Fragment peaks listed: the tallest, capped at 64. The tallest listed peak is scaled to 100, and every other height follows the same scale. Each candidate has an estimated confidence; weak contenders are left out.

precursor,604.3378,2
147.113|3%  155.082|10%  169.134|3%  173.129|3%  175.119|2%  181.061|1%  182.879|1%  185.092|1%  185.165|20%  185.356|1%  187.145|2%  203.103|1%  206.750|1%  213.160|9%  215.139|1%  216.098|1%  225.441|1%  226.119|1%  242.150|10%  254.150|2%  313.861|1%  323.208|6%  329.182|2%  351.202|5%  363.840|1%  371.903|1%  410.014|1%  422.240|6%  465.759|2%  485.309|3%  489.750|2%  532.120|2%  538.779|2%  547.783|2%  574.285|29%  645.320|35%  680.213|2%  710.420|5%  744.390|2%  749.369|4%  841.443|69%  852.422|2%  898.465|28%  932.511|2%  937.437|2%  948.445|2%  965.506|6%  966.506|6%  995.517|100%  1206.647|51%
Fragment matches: 147.113 [y1] | 574.285 [y5] | 645.320 [y6] | 744.390 [y7] | 841.443 [y8] | 898.465 [y9] | 995.517 [y10] | 213.160 [b2] | 489.750 [y10-17^2] | 185.165 [a2] | 155.082 [int PG] | 254.150 [int GPV] | 351.202 [int PGPV] | 422.240 [int PGPVA]
Best match: VLPGPVAPENSK (confident, 99%)
Mods: none
Elemental formula: C54H90N14O17
Explained intensity: 70%
Cleavages seen: 7 of 11
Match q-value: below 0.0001
Source protein: Chromodomain-helicase-DNA-binding protein 8 (Chd8, Q09XV5)
Observed mass: 1206.661 Da
Stretches of unproven order: V1-L2, P8-S11

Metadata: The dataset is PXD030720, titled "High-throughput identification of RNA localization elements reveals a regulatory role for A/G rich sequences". Sample origin: Mus musculus. Sample details: material: RNA pull-down eluate from differentiated neuronal cell lysate; extract: desthiobiotinylated RNA affinity purification. Cleaved with trypsin. Instrument | Q Exactive HF. Fragment m/z values are singly charged equivalents where a charge could be assigned, and as recorded otherwise.